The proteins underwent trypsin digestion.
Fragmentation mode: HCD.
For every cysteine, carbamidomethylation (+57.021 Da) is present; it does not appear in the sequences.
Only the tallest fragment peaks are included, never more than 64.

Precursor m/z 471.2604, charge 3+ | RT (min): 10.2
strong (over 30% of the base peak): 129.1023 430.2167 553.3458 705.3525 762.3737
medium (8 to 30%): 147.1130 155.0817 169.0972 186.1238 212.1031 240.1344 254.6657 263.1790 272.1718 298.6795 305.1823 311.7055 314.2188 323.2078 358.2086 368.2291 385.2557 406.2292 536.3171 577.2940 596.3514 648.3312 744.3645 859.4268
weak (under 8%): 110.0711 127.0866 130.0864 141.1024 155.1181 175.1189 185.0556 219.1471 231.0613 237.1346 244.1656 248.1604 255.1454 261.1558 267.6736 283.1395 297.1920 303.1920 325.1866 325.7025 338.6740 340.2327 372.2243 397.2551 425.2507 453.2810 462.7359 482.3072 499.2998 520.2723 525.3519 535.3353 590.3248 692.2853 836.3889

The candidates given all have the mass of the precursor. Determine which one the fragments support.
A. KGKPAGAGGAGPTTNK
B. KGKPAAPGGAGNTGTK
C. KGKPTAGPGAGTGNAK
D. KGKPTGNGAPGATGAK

B. Matched b and y ions stand at 5 for A, 16 for B, 3 for C and 4 for D.

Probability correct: 0.99
Peak labels:
| m/z | ion |
|---|---|
| 147.1130 | y1 |
| 248.1604 | y2 |
| 305.1823 | y3 |
| 406.2292 | y4 |
| 520.2723 | y5 |
| 577.2940 | y6 |
| 648.3312 | y7 |
| 705.3525 | y8 |
| 762.3737 | y9 |
| 859.4268 | y10 |
| 430.2167 | y10^2+ |
| 186.1238 | b2 |
| 314.2188 | b3 |
| 482.3072 | b5 |
| 553.3458 | b6 |
| 325.7025 | b7^2+ |
| 129.1023 | y1-H2O |
| 130.0864 | y1-NH3 |
| 744.3645 | y9-H2O |
| 169.0972 | b2-NH3 |
| 297.1920 | b3-NH3 |
| 535.3353 | b6-H2O |
| 536.3171 | b6-NH3 |
| 525.3519 | a6 |
| 127.0866 | int(PG-CO) |
| 155.0817 | int(PG) |
| 212.1031 | int(PGG) |
| 240.1344 | int(PAA) |
| 283.1395 | int(APGG) |
| 368.2291 | int(KPAA) |